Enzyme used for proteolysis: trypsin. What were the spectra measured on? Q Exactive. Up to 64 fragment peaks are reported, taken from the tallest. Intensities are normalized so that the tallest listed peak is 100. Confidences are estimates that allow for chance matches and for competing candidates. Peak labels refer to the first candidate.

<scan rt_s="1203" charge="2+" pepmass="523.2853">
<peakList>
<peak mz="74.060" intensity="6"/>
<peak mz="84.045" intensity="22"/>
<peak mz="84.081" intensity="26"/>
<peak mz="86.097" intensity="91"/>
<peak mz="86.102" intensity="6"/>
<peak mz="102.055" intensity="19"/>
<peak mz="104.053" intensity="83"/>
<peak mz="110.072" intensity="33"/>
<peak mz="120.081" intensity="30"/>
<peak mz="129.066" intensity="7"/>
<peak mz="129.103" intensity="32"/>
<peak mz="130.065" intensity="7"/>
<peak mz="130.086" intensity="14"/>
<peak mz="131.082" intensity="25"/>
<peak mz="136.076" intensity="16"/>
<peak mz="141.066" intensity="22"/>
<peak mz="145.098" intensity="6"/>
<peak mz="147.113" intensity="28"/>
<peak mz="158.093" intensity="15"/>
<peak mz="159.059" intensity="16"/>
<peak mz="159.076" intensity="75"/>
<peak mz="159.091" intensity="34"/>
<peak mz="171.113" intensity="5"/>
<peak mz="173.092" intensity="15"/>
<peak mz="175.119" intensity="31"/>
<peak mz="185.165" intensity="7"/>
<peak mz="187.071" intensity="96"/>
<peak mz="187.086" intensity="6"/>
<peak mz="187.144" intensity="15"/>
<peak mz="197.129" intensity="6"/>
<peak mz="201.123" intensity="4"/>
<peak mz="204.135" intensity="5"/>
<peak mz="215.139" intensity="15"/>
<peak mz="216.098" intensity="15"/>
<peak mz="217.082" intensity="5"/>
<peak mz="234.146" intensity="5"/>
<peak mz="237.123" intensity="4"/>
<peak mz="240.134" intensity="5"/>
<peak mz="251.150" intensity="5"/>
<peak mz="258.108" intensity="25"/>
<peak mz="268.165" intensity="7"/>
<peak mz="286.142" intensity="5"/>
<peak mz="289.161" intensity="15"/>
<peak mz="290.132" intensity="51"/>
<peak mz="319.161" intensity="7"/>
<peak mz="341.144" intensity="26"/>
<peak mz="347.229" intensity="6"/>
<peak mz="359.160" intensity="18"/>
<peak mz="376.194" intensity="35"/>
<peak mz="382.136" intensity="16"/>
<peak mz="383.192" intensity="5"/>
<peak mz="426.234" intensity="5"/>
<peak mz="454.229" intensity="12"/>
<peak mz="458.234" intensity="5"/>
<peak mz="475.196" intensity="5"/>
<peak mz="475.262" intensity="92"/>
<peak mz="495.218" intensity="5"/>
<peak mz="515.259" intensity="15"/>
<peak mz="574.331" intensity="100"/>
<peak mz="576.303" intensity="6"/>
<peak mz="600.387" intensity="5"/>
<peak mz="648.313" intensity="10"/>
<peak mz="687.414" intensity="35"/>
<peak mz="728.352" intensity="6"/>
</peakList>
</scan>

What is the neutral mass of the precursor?
M = (m/z − 1.00728) × 2 = 1044.556 Da.

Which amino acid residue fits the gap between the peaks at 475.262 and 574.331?
The spacing comes out at 99.069. That corresponds to valine (V), residue mass 99.068.

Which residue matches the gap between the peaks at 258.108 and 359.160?
With a residue mass of 101.048, threonine (T) matches the gap of 101.052.

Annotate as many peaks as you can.
74.060: immonium T; 84.045: immonium E-H2O; 86.097: immonium L/I; 102.055: immonium E; 145.098: internal AT-CO; 158.093: y1-NH3; 159.076: a2; 173.092: internal AT; 175.119: y1; 187.071: b2; 187.144: internal TL-CO; 197.129: internal TL-H2O; 215.139: internal TL; 258.108: b3; 289.161: y3; 341.144: b4-H2O; 359.160: b4; 376.194: y4; 454.229: b5-H2O; 458.234: y5-NH3; 475.262: y5; 574.331: y6; 687.414: y7

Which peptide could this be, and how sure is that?
GEATLVVSGGR (confident, 99%)

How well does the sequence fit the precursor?
theoretical_mz=523.2855; error=-0.3 ppm.

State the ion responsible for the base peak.
m/z 574.331: y6, the last 6 residues (VVSGGR), charge 1+.